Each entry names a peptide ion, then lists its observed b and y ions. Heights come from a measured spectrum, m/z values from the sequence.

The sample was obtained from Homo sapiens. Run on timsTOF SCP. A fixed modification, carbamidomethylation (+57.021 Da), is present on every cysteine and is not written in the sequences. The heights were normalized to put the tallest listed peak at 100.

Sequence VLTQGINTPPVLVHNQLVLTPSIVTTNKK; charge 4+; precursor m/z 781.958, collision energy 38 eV
494.2953 59 y9++
544.8192 100 y10++
591.3461 23 y5
690.4145 37 y6
726.4145 45 b7
803.4985 45 y7
987.5833 28 y9

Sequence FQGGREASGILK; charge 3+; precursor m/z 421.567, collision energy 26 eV
260.1969 16 y2
333.1557 14 b3
373.2809 20 y3
390.1772 22 b4
417.1987 29 b8++
430.3024 32 y4
445.7094 27 b9++
494.2827 100 y10++
502.2514 11 b10++
517.3344 21 y5
558.3120 53 y11++
558.7935 39 b11++
588.3715 8 y6
675.3209 28 b6
717.4141 13 y7
890.4115 34 b9
930.5367 20 y9
987.5582 19 y10
1003.4955 21 b10

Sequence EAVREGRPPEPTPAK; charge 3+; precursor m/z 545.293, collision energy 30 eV
315.2027 31 y3
399.7145 42 b7++
416.2504 31 y4
418.7292 30 y8++
496.7672 42 b9++
513.3031 35 y5
525.2905 37 y10++
561.2885 100 b10++
585.2991 27 b5
589.8118 41 y11++
609.8149 29 b11++
642.3206 5 b6
660.3387 34 b12++
708.8651 27 b13++
739.3985 16 y7
744.3837 50 b14++
798.4217 4 b7
836.4512 30 y8

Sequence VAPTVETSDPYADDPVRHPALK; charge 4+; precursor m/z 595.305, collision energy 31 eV
331.2340 33 y3
361.2270 41 y6++
428.2867 38 y4
459.2876 100 y8++
516.8011 44 y9++
574.3146 4 y10++
597.3243 27 b6
609.8331 47 y11++
691.3647 45 y12++
721.4468 28 y6
739.8912 23 y13++
797.4046 46 y14++
917.5679 9 y8
1005.5000 36 y18++

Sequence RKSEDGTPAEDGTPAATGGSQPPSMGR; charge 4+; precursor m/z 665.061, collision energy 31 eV
322.6629 57 y6++
547.2657 26 y5
593.7704 71 b11++
616.3049 13 b5
644.3185 100 y6
657.3170 82 y14++
756.8499 37 b15++
772.3770 52 y7
774.3741 29 b7
842.8923 56 b17++
1007.4590 58 b21++

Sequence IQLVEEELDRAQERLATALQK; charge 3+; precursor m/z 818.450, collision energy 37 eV
242.1499 35 b2
355.2340 100 b3
388.2554 41 y3
454.3024 47 b4
648.8433 11 b11++
692.9046 50 y12++
712.3876 21 b6
712.8726 48 b12++
806.9601 75 y14++
871.4814 29 y15++
1000.5240 41 y17++
1033.5475 63 b18++
1050.0582 50 y18++
1069.5411 23 b9
1090.0895 34 b19++
1106.6002 38 y19++

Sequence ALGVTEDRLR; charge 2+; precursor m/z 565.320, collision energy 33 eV
242.1499 80 b3
442.2660 67 b5
444.3041 51 y3
559.3311 100 y4
688.3737 53 y5
789.4213 66 y6
842.4366 94 b8
955.5208 10 b9

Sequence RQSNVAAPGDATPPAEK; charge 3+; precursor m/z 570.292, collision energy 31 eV
285.1670 24 b2
293.1588 28 b5++
328.6774 34 b6++
372.1990 29 b3
412.7223 18 b8++
414.7085 7 y8++
444.2453 42 y4
486.2419 43 b4
491.7456 100 y10++
527.2642 32 y11++
541.2980 96 y5
584.7889 16 b12++
585.3104 81 b5
612.3170 29 y13++
633.3153 17 b13++
642.3457 39 y6
656.3475 69 b6
713.3828 43 y7
727.3846 63 b7
828.4098 17 y8
881.4588 15 b9
885.4312 25 y9
982.4840 24 y10
996.4857 14 b10
1053.5211 20 y11